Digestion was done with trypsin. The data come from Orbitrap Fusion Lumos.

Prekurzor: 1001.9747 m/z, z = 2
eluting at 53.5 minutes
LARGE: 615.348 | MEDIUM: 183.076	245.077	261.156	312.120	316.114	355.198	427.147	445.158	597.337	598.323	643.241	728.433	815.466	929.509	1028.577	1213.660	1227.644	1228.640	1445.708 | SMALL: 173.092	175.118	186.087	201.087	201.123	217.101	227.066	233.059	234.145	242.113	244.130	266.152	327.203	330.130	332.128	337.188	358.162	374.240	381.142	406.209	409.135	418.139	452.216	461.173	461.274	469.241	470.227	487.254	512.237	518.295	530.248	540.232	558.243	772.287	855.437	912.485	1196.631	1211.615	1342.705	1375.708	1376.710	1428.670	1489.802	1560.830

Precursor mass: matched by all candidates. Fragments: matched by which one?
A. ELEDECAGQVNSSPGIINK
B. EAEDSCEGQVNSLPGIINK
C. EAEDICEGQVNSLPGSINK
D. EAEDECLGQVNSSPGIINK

Option C.

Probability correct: 99%
Fragment annotation: 173.092 a2; 183.076 b2-H2O; 186.087 int. GQ; 201.087 b2; 201.123 int. SL; 217.101 int. IC; 227.066 int. ED-H2O; 233.059 int. CE; 242.113 int. PGS; 244.130 y2-NH3; 245.077 int. ED; 261.156 y2; 312.120 b3-H2O; 316.114 int. AED; 330.130 b3; 332.128 int. DIC; 355.198 int. SLPG; 358.162 int. EDI; 374.240 y3; 418.139 int. CEGQ; 427.147 b4-H2O; 445.158 b4; 461.173 int. EDIC; 461.274 y4; 469.241 int. PGSIN; 518.295 y5; 530.248 a5; 540.232 b5-H2O; 558.243 b5; 597.337 y6-H2O; 598.323 y6-NH3; 615.348 y6; 643.241 b6-H2O; 728.433 y7; 772.287 b7-H2O; 815.466 y8; 912.485 y9-NH3; 929.509 y9; 1028.577 y10; 1196.631 y12-NH3; 1213.660 y12; 1342.705 y13; 1445.708 y14